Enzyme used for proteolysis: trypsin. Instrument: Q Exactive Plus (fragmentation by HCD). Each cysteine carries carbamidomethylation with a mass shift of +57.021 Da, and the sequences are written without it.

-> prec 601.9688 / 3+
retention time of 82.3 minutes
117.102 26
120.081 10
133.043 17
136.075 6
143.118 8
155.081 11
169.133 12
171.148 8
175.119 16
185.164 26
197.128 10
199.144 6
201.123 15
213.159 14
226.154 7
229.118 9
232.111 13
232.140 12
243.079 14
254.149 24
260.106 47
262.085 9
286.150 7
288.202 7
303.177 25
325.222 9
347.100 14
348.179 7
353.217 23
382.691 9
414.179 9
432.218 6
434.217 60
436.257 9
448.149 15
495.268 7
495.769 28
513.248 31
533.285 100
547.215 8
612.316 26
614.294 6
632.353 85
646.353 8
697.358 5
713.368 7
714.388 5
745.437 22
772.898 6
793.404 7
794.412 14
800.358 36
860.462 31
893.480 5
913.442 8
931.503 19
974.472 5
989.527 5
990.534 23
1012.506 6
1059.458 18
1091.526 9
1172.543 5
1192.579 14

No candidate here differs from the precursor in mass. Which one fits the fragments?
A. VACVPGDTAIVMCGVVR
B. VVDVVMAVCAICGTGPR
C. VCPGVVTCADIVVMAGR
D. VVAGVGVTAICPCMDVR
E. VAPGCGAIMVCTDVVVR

C; VCPGVVTCADIVVMAGR. Totals of matched b and y ions: 2 for A, 3 for B, 19 for C, 2 for D and 1 for E.

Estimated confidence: very high
Identified fragments: 133.04 imm C(cam) | 155.08 int(PG) | 171.15 int(VV-28) | 175.12 y(1) | 185.16 int(IV-28) | 199.14 int(VV) | 201.12 int(VT) | 213.16 int(IV) | 229.12 int(DI) | 232.11 a(2) | 232.14 y(2) | 254.15 int(PGV) | 260.11 b(2) | 262.09 int(TC) | 286.15 y(3)-17 | 303.18 y(3) | 347.10 int(CAD) | 353.22 int(PGVV) | 414.18 b(4) | 434.22 y(4) | 448.15 int(TCAD) | 513.25 b(5) | 533.29 y(5) | 612.32 b(6) | 614.29 int(PGVVTC) | 632.35 y(6) | 713.37 b(7) | 745.44 y(7) | 772.90 y(15)^2+ | 860.46 y(8) | 931.50 y(9) | 1059.46 b(10) | 1091.53 y(10) | 1172.54 b(11) | 1192.58 y(11)